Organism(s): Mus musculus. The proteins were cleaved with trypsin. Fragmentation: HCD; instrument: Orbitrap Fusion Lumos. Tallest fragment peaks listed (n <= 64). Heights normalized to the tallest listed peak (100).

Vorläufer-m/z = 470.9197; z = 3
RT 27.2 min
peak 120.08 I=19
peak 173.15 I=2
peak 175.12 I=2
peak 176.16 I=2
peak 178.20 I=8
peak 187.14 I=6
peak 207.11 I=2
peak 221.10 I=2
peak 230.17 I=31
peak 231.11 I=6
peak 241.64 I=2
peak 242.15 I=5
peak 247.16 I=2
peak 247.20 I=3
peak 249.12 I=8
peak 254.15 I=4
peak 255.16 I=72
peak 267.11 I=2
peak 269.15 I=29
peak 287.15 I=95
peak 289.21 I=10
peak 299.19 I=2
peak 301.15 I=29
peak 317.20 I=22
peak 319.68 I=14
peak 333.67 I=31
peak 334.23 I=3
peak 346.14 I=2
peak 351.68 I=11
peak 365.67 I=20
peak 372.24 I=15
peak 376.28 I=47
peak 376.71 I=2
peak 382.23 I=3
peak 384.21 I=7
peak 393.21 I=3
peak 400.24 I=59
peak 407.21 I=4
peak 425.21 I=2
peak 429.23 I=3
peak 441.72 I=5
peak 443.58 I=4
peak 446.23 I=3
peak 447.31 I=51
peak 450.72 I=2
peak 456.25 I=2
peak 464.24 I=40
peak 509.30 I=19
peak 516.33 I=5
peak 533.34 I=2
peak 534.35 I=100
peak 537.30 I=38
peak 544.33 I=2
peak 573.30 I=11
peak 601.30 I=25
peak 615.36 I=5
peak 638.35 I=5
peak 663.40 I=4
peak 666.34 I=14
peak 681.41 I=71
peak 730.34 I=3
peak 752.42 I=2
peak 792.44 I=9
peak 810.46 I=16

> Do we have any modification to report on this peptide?
Yes, list a TMT 6/10/11-plex tag on the N-terminus, oxidation on M2 and a TMT 6/10/11-plex tag on K8.

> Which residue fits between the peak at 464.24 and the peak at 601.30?
Measured gap 137.06 versus residue mass 137.06: a match to histidine (H).

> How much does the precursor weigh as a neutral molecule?
The m/z less the proton mass (1.00728), all multiplied by 3, is 1409.737 Da.

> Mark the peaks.
376.28 y_1 +K(+229.16) | 447.31 y_2 +A | 534.35 y_3 +S | 681.41 y_4 +F | 810.46 y_5 +E | 317.20 b_1 +(+229.16)-S | 464.24 b_2 +M(+15.99) | 601.30 b_3 +H | 301.15 b_3++ | 730.34 b_4 +E | 365.67 b_4++ | 516.33 y_3-H2O | 663.40 y_4-H2O | 792.44 y_5-H2O | 400.24 b_2-CH4SO | 446.23 b_2-H2O | 537.30 b_3-CH4SO | 666.34 b_4-CH4SO | 289.21 a_1 | 573.30 a_3 | 267.11 internal HE | 120.08 immonium F | 230.17 whole tag

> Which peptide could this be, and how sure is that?
(+229.16)-SM(+15.99)HEFSAK(+229.16)
Chance of being right: 99%